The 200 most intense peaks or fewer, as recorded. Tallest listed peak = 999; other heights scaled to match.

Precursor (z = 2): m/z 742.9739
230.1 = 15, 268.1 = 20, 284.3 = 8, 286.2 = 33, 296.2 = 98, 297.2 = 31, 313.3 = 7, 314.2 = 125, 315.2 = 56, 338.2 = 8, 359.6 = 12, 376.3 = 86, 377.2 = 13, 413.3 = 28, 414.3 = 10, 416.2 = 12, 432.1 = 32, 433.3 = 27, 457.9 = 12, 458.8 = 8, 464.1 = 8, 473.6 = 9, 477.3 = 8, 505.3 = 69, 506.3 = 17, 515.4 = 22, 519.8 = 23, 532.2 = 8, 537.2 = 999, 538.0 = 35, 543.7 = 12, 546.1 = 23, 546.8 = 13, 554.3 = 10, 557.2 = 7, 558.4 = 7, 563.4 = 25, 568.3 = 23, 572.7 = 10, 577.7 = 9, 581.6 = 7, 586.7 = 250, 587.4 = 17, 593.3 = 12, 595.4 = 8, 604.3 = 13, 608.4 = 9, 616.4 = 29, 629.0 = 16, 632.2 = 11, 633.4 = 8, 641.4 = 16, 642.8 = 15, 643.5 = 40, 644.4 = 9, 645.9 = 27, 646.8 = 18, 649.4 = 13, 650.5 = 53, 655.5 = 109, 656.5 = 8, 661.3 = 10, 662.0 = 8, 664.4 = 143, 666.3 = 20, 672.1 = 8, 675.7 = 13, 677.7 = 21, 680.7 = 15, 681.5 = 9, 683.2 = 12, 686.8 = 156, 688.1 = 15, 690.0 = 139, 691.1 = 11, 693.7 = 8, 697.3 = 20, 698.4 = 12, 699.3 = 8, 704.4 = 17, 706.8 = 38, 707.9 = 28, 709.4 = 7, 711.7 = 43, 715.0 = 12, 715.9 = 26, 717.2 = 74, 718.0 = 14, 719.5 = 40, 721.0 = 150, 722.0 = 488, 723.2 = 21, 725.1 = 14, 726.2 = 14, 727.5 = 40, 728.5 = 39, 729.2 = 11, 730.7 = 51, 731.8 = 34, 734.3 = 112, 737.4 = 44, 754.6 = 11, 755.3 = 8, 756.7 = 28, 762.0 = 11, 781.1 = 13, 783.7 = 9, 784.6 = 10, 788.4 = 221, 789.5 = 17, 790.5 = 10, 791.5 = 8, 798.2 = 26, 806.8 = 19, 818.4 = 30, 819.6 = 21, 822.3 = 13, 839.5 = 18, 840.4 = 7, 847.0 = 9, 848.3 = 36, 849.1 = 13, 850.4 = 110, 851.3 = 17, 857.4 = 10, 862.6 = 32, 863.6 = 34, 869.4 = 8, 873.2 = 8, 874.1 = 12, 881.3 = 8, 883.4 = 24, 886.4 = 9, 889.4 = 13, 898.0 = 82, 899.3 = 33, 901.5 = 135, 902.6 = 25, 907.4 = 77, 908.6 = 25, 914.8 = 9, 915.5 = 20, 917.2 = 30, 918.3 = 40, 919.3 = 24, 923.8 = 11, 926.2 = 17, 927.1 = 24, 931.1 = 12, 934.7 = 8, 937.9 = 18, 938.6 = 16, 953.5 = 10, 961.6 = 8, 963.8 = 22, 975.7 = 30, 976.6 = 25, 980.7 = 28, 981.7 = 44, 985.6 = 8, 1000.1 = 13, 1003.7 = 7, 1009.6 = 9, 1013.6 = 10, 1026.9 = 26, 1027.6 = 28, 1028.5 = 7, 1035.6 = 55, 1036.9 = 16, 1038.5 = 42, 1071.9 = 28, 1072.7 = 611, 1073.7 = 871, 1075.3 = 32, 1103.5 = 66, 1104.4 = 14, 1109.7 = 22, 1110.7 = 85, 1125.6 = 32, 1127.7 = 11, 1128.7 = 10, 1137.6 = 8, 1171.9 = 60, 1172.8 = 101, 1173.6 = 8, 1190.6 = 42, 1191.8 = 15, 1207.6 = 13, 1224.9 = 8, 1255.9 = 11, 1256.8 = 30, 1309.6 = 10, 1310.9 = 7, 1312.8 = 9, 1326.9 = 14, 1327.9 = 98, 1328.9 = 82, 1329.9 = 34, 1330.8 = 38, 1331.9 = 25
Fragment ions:
y5(2+)	537.2
y5	1072.7
y6(2+)	586.7
y8(2+)	686.8
b3	314.2
b3-H2O	296.2
y1	376.3
y2	505.3
y6	1171.9
a3	286.2
y3	862.6
y4	975.7
b4	413.3
b7	980.7
b8	1109.7
y2 M+1	506.3
y1 M+1	377.2
b4 M+1	414.3
Candidates, best first:
- [+42.0106]-ASIVPLK[+229.1629]EK[+229.1629] (99%)
Mods: acetylation on the N-terminus, a TMT 6/10/11-plex tag on K7 and a TMT 6/10/11-plex tag on K9
Chemical formula: C63[13C]8H123N13[15N]2O18
Calculated monoisotopic mass: 1483.9380 Da
Intensity explained: 30%
Bonds covered: 7 of 8
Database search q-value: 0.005
Neutral mass: 1483.933 Da

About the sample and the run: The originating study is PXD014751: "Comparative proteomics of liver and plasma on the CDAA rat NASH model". Sample organism: Rattus norvegicus. Conditions of this sample: strain: Han Wistar (RjHan:WI); time: 12 weeks on diet; diet: CDAA and CSAA animals mixed in one TMT plex. The enzyme used for digestion was trypsin. Spectra from Orbitrap Fusion Lumos, fragmentation method CID. Fragments were measured at unit resolution, so match them within 0.5 m/z.